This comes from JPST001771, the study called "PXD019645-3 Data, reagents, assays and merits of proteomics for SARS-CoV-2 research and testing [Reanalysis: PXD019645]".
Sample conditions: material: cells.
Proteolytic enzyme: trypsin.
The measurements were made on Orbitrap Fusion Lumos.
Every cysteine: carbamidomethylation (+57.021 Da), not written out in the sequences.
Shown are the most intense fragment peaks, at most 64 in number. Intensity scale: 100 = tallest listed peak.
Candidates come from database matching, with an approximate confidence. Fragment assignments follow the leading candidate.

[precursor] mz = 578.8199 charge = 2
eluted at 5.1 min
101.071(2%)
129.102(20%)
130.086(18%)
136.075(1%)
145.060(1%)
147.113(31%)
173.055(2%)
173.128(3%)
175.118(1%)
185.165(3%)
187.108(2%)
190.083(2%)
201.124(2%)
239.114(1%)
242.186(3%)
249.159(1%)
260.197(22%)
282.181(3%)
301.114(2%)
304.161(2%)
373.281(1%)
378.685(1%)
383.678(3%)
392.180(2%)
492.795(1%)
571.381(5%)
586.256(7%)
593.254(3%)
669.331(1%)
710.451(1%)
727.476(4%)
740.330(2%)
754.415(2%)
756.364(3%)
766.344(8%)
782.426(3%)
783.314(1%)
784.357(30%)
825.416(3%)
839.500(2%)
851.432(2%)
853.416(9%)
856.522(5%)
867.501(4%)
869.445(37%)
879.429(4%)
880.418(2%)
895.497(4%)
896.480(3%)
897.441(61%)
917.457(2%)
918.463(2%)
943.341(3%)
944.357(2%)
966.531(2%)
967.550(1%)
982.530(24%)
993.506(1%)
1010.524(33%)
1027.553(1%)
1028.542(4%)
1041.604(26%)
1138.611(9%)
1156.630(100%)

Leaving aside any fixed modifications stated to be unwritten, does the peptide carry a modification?
No modification to report.

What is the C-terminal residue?
Residue: lysine (K).

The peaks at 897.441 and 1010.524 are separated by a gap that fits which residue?
The residue matching the gap of 113.083 is leucine or isoleucine (L/I), residue mass 113.084.

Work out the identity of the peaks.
{"101.071": "imm Q", "129.102": "y1-18", "130.086": "y1-17", "145.060": "a2", "147.113": "y1", "173.055": "b2", "242.186": "y2-18", "260.197": "y2", "301.114": "b3", "373.281": "y3", "383.678": "b7-18^2", "492.795": "y8^2", "571.381": "y5", "586.256": "b5", "710.451": "y6-17", "727.476": "y6", "756.364": "a7", "766.344": "b7-18", "784.357": "b7", "839.500": "y7-17", "856.522": "y7", "869.445": "a8", "879.429": "b8-18", "880.418": "b8-17", "897.441": "b8", "967.550": "y8-17", "982.530": "a9", "993.506": "b9-17", "1010.524": "b9", "1041.604": "y9", "1156.630": "precursor"}

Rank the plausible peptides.
DGQERPTILK 99%

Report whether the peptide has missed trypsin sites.
No, none.

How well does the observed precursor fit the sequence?
The error is +0.4 ppm, given a calculated m/z of 578.8197.